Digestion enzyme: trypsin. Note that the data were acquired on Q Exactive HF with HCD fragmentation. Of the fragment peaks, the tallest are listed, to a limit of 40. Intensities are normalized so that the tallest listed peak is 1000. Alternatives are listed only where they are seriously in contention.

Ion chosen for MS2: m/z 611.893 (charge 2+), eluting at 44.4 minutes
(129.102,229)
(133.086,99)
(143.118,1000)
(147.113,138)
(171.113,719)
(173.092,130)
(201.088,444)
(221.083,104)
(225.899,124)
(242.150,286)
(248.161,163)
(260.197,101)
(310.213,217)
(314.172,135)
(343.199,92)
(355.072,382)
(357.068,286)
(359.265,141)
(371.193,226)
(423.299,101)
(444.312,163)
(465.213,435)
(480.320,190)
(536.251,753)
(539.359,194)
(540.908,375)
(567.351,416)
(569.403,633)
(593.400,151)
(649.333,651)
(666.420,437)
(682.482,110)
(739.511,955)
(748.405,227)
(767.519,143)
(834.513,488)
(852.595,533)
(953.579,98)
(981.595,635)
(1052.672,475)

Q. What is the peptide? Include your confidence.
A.
- AVAELGLPIVLK: very strong

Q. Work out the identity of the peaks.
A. y1-H2O = 129.102 | a2 = 143.118 | y1 = 147.113 | b2 = 171.113 | internal AE-CO = 173.092 | internal AE = 201.088 | b3 = 242.150 | y2 = 260.197 | internal PIV = 310.213 | internal AEL = 314.172 | a4 = 343.199 | y3 = 359.265 | b4 = 371.193 | internal LPIV = 423.299 | y5 = 569.403 | y6 = 682.482 | y7 = 739.511 | y8 = 852.595 | y10 = 1052.672

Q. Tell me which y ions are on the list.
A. y1, y2, y3, y5, y6, y7, y8 and y10.